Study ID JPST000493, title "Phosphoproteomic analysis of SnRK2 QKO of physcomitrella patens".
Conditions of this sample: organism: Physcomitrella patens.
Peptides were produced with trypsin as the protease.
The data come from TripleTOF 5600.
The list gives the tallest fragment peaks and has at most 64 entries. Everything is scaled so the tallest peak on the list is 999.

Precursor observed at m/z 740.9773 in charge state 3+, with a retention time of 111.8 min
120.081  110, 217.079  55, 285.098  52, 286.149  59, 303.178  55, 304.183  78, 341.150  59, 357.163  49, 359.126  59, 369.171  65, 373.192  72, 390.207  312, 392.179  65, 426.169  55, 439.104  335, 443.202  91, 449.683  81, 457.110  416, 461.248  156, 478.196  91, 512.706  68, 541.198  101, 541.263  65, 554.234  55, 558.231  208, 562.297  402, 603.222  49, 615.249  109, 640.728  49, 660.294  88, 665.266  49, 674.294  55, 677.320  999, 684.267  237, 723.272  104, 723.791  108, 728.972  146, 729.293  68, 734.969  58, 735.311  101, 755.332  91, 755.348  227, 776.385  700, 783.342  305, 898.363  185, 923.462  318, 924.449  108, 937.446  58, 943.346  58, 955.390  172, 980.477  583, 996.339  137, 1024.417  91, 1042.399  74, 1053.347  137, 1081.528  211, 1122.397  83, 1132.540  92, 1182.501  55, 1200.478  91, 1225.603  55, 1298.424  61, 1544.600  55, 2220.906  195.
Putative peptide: RGGGDDGS[Phospho]VDGSTGFVDTASQR
Confidence: high, 99%
Alternatives: none found
Molecular formula: C84H134N29O40P
Mass error: +0.9 ppm
Marked peaks: 120.081: imm. F | 286.149: y2-NH3 | 303.178: y2 | 390.207: y3 | 392.179: b9-H3PO4++ | 426.169: b5-NH3 | 443.202: b5 | 449.683: b10-H3PO4++ | 461.248: y4 | 478.196: b11-H3PO4++ | 541.198: b6-NH3 | 541.263: y10++ | 558.231: b6 | 562.297: y5 | 615.249: b7 | 640.728: b14-H2O++ | 660.294: y6-NH3 | 674.294: b15-H3PO4++ | 677.320: y6 | 684.267: b8-H3PO4 | 723.272: b15++ | 734.969: parent-H2O+++ | 735.311: parent-NH3+++ | 776.385: y7 | 783.342: b9-H3PO4 | 898.363: b10-H3PO4 | 923.462: y8 | 955.390: b11-H3PO4 | 980.477: y9 | 996.339: b10 | 1024.417: y21-NH3++ | 1042.399: b12-H3PO4 | 1053.347: b11 | 1081.528: y10 | 1122.397: b12-H2O | 1200.478: b14-H3PO4 | 1225.603: y12 | 1544.600: b16 | 2220.906: parent